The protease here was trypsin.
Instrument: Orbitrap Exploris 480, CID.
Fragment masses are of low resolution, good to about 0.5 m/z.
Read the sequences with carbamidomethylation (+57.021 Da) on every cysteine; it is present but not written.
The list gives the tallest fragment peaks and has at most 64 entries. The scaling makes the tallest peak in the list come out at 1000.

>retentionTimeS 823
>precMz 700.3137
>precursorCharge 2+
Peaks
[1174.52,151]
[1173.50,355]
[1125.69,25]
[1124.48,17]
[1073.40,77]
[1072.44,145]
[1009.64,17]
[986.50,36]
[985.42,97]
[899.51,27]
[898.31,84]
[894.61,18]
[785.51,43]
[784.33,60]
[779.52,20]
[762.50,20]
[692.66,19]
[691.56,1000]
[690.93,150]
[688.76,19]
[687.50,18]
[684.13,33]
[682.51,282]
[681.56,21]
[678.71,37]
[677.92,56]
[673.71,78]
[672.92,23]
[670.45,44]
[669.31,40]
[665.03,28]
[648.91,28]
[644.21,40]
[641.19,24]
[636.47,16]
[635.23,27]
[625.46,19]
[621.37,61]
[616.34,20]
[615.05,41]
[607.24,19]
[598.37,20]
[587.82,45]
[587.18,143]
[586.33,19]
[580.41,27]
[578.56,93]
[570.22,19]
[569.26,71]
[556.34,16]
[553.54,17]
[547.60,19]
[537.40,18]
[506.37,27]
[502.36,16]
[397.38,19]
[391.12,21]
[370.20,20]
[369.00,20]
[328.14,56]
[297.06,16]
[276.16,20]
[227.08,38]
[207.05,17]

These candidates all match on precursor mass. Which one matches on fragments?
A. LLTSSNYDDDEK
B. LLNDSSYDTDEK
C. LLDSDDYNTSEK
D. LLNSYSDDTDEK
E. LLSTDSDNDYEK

A fits best.

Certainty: 99%
Marked peaks:
- 227.08: b_2
- 276.16: y_2
- 328.14: b_3
- 391.12: y_3
- 506.37: y_4
- 587.18: y_10²⁺
- 598.37: b_6-H2O
- 616.34: b_6
- 621.37: y_5
- 691.56: precursor-H2O²⁺
- 784.33: y_6
- 898.31: y_7
- 985.42: y_8
- 986.50: y_8+i
- 1072.44: y_9
- 1073.40: y_9+i
- 1124.48: b_10
- 1173.50: y_10
- 1174.52: y_10+i